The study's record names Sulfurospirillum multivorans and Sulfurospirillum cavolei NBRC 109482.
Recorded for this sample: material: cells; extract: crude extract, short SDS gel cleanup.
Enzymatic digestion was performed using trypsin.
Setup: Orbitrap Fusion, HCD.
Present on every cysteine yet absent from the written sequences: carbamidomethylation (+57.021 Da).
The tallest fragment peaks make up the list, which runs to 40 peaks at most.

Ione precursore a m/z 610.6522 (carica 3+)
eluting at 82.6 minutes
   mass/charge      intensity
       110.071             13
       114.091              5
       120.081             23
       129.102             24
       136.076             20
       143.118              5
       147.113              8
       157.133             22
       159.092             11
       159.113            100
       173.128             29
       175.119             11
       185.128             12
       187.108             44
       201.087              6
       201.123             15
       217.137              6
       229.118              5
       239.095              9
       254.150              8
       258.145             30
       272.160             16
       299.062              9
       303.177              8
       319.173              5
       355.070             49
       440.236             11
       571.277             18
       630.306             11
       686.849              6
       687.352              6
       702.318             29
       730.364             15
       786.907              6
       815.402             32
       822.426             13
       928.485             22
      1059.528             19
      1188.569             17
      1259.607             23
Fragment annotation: 175.119 y(1)+ | 303.177 y(2)+ | 440.236 y(3)+ | 571.277 y(4)+ | 702.318 y(5)+ | 815.402 y(6)+ | 928.485 y(7)+ | 1059.528 y(8)+ | 1188.569 y(9)+ | 1259.607 y(10)+ | 630.306 y(10)++ | 686.849 y(11)++ | 730.364 y(12)++ | 786.907 y(13)++ | 822.426 y(14)++ | 187.108 b(2)+ | 258.145 b(3)+ | 159.113 a(2)+ | 157.133 int. AI-CO | 173.128 int. IS-CO | 185.128 int. AI | 201.087 int. AE | 201.123 int. IS | 254.150 int. AIS-H2O | 272.160 int. AIS | 110.071 imm(H) | 687.352 y(11)++ iso1
Putative peptide: SVAISIAEMLLMMHQR
Confidence in the match: 0.99
Other contenders: none close
PTMs: none; Calculated monoisotopic mass: 1828.9362 Da; Mass error: -0.8 ppm; Cleavages seen: 14 of 15; Source protein: Lipid A biosynthesis lauroyl acyltransferase (SMUL_2490, A0AA86E0B0); Residues: 73-88; Organism: Sulfurospirillum multivorans